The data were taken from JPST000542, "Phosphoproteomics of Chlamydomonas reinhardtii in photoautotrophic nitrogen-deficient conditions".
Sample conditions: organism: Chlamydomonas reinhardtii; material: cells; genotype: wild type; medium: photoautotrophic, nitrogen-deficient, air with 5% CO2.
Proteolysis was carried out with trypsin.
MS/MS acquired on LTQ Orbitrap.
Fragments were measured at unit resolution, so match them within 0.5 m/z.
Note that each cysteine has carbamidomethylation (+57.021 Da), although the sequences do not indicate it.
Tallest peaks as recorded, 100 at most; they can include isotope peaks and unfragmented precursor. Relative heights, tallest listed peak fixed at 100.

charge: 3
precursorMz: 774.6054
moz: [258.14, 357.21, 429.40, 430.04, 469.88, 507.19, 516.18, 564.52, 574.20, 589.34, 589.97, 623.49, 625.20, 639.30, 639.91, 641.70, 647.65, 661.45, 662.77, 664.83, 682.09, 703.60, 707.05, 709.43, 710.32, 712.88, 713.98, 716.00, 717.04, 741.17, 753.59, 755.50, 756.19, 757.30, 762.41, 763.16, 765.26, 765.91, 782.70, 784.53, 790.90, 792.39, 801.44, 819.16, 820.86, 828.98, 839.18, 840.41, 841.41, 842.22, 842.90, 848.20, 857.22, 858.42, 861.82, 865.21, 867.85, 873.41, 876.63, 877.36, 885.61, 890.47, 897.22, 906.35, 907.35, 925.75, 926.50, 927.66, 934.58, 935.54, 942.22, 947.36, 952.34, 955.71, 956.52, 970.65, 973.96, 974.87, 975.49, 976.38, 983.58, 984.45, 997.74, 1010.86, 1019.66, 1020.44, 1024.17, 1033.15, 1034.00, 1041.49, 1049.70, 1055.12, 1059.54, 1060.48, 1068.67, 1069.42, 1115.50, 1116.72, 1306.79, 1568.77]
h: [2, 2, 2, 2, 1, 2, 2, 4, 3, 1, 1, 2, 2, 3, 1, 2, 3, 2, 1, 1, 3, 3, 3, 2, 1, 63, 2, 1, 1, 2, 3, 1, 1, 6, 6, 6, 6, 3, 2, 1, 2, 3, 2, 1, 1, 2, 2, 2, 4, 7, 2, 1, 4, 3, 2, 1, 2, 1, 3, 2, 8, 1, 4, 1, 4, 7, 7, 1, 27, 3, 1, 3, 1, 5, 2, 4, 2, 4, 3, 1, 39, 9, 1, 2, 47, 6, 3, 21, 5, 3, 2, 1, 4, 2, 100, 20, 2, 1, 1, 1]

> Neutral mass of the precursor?
The m/z less the proton mass (1.00728), all multiplied by 3, is 2320.794 Da.

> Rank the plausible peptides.
SVAVDS[Phospho]DEDM[Oxidation]FGDS[Phospho]DDEGKK
Match confidence: 99%
Runners-up: none found

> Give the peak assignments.
357.21 [b4], 639.30 [b6], 712.88 [y18^3], 840.41 [y7-H2O], 842.22 [y14^2], 925.75 [y15^2], 934.58 [y16-H3PO4^2], 975.49 [b18-H3PO4^2], 983.58 [y16^2], 1019.66 [y18-H3PO4^2], 1033.15 [y17^2], 1068.67 [y18^2]

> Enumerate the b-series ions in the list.
b4 and b6.

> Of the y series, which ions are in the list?
y14, y15, y16, y17 and y18.

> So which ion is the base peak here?
At m/z 1068.67 the ion is y18^2, which denotes the last 18 residues (AVDSDEDMFGDSDDEGKK), charge 2+.